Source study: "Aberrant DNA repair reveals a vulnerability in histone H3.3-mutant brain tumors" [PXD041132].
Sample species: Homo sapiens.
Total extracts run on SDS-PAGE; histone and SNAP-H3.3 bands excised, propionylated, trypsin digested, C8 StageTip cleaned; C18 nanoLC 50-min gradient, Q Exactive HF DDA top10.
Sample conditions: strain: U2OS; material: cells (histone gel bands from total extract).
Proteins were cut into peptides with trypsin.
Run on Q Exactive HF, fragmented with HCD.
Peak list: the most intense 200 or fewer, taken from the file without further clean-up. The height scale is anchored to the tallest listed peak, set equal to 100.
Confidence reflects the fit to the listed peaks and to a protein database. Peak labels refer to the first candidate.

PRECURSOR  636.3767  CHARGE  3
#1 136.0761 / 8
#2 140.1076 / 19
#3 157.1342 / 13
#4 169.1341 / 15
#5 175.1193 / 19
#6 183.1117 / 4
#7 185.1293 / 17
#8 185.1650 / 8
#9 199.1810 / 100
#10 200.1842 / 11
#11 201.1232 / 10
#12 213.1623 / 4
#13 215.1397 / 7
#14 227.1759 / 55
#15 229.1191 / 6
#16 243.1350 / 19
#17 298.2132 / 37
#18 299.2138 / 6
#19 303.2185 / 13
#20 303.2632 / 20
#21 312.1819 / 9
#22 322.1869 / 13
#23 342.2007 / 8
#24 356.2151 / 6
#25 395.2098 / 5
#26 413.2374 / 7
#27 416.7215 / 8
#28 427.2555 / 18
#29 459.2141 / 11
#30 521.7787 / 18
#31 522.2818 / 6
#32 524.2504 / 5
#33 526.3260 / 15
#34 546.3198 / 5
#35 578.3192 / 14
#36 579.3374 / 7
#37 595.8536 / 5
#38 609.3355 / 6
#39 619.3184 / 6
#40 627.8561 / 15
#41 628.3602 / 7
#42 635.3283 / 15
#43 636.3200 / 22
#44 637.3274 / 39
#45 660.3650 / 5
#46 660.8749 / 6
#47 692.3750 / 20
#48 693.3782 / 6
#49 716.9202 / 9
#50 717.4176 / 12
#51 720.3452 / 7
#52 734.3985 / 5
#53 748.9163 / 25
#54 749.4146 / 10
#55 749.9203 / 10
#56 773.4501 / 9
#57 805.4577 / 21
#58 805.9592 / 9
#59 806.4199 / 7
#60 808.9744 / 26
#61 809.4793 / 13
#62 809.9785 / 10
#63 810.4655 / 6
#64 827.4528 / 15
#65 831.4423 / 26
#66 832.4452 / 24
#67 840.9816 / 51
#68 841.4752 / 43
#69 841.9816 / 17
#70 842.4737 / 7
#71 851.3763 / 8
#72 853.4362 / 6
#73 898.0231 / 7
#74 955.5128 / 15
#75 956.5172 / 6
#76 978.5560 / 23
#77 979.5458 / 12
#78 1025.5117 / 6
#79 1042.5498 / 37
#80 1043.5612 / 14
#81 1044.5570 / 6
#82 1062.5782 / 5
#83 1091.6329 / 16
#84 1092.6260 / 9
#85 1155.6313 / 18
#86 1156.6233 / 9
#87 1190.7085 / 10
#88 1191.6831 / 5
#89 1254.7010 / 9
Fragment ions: 175.1193 -> y1 | 312.1819 -> y2 | 459.2141 -> y3 | 827.4528 -> y5 | 955.5128 -> y6 | 1042.5498 -> y7 | 521.7787 -> y7(2+) | 1155.6313 -> y8 | 578.3192 -> y8(2+) | 1254.7010 -> y9 | 627.8561 -> y9(2+) | 692.3750 -> y10(2+) | 748.9163 -> y11(2+) | 805.4577 -> y12(2+) | 840.9816 -> y13(2+) | 227.1759 -> b2 | 298.2132 -> b3 | 579.3374 -> y4-64 | 978.5560 -> y7-64 | 1025.5117 -> y7-17 | 1091.6329 -> y8-64 | 546.3198 -> y8-64(2+) | 1190.7085 -> y9-64 | 595.8536 -> y9-64(2+) | 716.9202 -> y11-64(2+) | 808.9744 -> y13-64(2+) | 199.1810 -> a2 | 157.1342 -> internal IA-28 | 183.1117 -> internal LS-18 | 185.1293 -> internal IA | 185.1650 -> internal VL-28 | 201.1232 -> internal LS | 213.1623 -> internal VL | 215.1397 -> internal LE-28 | 229.1191 -> internal EV | 243.1350 -> internal LE | 342.2007 -> internal LEV | 427.2555 -> internal ALLE | 200.1842 -> a2 M+1 | 299.2138 -> b3 M+1 | 522.2818 -> y7(2+) M+1 | 628.3602 -> y9(2+) M+1 | 717.4176 -> y11-64(2+) M+1 | 749.4146 -> y11(2+) M+1 | 749.9203 -> y11(2+) M+2 | 805.9592 -> y12(2+) M+1 | 809.4793 -> y13-64(2+) M+1 | 809.9785 -> y13-64(2+) M+2 | 956.5172 -> y6 M+1 | 1043.5612 -> y7 M+1 | 1044.5570 -> y7 M+2
Top candidate: LIALLEVLSQK[Propionyl]K[Propionyl]M[Oxidation]HR
Match confidence: 90%
Not ruled out: -
Elemental formula: C86H151N23O23S
Explained intensity: 65%
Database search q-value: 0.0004
Species: Homo sapiens
Observed mass: 1906.108 Da